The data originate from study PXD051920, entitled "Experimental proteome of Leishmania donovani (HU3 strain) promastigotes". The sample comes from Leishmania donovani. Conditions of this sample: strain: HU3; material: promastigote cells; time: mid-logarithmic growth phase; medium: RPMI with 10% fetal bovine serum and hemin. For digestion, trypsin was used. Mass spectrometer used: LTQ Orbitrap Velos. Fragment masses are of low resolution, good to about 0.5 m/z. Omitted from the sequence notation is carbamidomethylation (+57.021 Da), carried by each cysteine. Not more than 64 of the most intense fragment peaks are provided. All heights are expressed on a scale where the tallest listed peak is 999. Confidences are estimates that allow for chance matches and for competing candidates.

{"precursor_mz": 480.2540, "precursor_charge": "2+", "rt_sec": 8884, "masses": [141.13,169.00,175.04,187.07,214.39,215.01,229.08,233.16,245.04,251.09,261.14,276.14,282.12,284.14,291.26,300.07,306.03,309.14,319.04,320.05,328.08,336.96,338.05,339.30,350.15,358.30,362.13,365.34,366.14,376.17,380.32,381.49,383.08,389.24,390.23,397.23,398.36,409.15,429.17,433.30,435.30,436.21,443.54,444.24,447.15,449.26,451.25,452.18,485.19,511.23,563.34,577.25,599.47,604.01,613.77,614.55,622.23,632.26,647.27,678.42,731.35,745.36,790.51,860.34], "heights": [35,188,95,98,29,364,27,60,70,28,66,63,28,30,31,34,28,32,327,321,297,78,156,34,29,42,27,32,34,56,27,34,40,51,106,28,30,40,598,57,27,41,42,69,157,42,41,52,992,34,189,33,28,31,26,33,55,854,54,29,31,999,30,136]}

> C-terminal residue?
Residue: arginine (R).

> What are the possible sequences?
VDLFFYR
Match probability: 0.99

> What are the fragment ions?
- y1 +R, 175.04
- y2 +Y, 338.05
- y3 +F, 485.19
- y4 +F, 632.26
- y5 +L, 745.36
- y6 +D, 860.34
- b2 +VD, 215.01
- b3 +L, 328.08
- b5 +FF, 622.23
- a2, 187.07
- a3, 300.07
- a4, 447.15

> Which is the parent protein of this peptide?
Small ribosomal subunit protein uS2 (LdCL_360059600, A0A3Q8IWD8), residues 202 to 208 (not unique: other genes encoding it, 1).

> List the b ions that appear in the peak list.
b2, b3 and b5.

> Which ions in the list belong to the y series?
y1, y2, y3, y4, y5 and y6.

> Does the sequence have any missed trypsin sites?
No missed sites.